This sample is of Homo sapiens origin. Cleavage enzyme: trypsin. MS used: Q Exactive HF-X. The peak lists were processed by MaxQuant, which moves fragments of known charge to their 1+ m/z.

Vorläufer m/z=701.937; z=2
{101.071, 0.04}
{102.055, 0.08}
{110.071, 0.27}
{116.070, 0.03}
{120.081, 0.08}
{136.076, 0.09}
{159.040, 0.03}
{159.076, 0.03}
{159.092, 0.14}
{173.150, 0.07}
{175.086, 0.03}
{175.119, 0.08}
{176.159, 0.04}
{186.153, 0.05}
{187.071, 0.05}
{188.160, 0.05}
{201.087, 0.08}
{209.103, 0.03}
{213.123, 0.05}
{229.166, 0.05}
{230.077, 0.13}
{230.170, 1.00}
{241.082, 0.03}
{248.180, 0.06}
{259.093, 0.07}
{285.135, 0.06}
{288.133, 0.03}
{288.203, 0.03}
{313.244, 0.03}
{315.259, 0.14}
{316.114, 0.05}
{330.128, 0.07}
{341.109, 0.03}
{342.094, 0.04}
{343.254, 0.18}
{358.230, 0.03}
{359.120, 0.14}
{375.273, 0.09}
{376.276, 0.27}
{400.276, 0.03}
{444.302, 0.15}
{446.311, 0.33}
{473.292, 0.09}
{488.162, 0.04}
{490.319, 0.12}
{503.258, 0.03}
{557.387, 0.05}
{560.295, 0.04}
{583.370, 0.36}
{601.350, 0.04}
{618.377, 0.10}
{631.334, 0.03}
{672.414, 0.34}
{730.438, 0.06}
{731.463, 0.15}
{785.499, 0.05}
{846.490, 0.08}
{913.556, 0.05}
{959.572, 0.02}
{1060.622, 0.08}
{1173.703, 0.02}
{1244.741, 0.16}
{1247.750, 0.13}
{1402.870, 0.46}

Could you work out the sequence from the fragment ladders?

Charge 2+ and m/z 701.937 put the neutral mass of the precursor at 1401.859 Da.

y ions: C-terminus first, starting mass water plus a proton (19.018):
y1 376.276: +357.258 = K(+229.16)
y2 490.319: +114.043 = N
y3 618.377: +128.058 = Q
y4 731.463: +113.086 = L/I
y5 846.490: +115.027 = D
y6 959.572: +113.082 = L/I
y7 1060.622: +101.050 = T
What remains between the final y ion and the whole peptide (MH+)? 342.24 = L/I with the terminal +229.16

Reading the b ions from the N-terminus, with a proton (1.007) as the start:
b1 343.254: +342.247 = L/I with the terminal +229.16
b2 444.302: +101.048 = T
b3 557.387: +113.085 = L/I
b4 672.414: +115.027 = D
b5 785.499: +113.085 = L/I
b6 913.556: +128.057 = Q
From the last b ion to the whole peptide (MH+, less water): 471.30 = a gap, perhaps K(+229.16) + N

Sequence matched: (+229.16)-LTLDIQNK(+229.16) (theoretical mass 1401.860 Da). Caveat: nothing in these steps tells L from I.

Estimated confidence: firm
Annotation: 230.170: tag ion, 1402.870: precursor, 672.414: b4, 376.276: y1, 343.254: b1, 731.463: y4, 444.302: b2, 315.259: a1, 490.319: y2, 618.377: y3, 473.292: y2-NH3, 1060.622: y7, 846.490: y5, 785.499: b5, 913.556: b6, 557.387: b3, 101.071: imm Q, 601.350: y3-NH3, 959.572: y6